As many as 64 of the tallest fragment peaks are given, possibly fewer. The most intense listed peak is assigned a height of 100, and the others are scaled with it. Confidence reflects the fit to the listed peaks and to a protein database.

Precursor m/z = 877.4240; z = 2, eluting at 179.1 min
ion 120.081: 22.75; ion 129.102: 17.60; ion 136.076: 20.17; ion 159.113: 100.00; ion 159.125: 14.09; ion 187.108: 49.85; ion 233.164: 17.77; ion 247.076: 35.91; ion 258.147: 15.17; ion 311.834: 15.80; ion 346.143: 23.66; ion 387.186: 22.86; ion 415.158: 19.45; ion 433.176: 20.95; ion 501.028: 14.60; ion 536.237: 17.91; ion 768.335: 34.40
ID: SVMDVVELITMMEEK
Confidence: good, 90%
Mods: none; Molecular formula: C74H128N16O26S3; Calculated monoisotopic mass: 1752.8348 Da; Cleavages seen: 4 of 14; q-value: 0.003; Protein's organism: Proteus mirabilis; Precursor neutral mass: 1752.833 Da; Peptide ends: one end was not made by the enzyme
Marked peaks: 129.102: y1-18 | 159.113: a2 | 187.108: b2 | 247.076: int MD | 258.147: y2-18 | 346.143: int VMD | 387.186: y3-18 | 415.158: b4-18 | 433.176: b4 | 536.237: y4 | 768.335: y6

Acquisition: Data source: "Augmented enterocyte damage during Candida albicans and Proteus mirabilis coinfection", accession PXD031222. Species listed for the study: Candida albicans and Proteus mirabilis HI4320. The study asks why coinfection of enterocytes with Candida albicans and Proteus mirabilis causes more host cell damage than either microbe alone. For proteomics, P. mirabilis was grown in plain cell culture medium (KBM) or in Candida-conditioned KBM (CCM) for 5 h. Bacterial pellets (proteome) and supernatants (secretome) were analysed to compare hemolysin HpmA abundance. Sample details: strain: HI4320; medium: KBM cell culture medium; treatment: none (unconditioned medium); time: 5 h. Protease: trypsin. Instrument for these spectra: Q Exactive HF.